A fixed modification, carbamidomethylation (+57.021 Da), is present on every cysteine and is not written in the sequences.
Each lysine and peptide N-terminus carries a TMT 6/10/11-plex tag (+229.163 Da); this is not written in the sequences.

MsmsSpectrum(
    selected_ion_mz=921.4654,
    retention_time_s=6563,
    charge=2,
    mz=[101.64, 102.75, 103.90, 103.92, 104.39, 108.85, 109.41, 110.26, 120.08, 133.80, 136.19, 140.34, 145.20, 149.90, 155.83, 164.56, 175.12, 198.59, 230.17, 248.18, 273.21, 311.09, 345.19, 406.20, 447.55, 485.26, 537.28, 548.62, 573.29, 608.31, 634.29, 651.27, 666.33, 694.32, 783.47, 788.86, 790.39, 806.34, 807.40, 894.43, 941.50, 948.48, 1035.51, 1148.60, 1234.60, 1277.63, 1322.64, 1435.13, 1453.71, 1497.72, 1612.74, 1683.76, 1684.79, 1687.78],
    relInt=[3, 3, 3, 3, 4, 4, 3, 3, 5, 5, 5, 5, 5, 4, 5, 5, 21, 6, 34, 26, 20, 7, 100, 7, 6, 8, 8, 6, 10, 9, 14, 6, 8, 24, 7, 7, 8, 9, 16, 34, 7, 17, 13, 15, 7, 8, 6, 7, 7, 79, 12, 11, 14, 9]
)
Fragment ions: 175.12: y1, 537.28: y4, 608.31: y5, 948.48: y9, 1035.51: y10, 1148.60: y11, 1277.63: y12, 1497.72: y14, 345.19: b1, 694.32: b4, 807.40: b5, 894.43: b6, 1234.60: b10, 406.20: y3-NH3, 666.33: a4, 120.08: immonium F, 230.17: cleaved tag
Peptide: N[Deamidated]GYELSPTAAANFTR
Confidence: 99%
Also possible: -
Mods: deamidation on N1
Error: +0.2 ppm
Share of listed intensity explained: 60%
Bonds covered: 8 of 14
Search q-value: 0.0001
Species: Felis catus
Precursor neutral mass: 1840.916 Da
Order taken from the database: G2-Y3, P7-A10, N12-T14

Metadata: This sample is of Felis catus origin. Tissue bead-beaten in RIPA, spiked with beta-lactoglobulin, reduced, alkylated, acetone precipitated, trypsin/Lys-C digested, TMT 6-plex labelled, pooled, RP and SCX cleaned; nanoLC-MS/MS on Orbitrap Fusion Lumos, three injections per TMT set. Sample details: material: kidney cortex. enzyme=trypsin. Spectra were acquired on Orbitrap Fusion Lumos.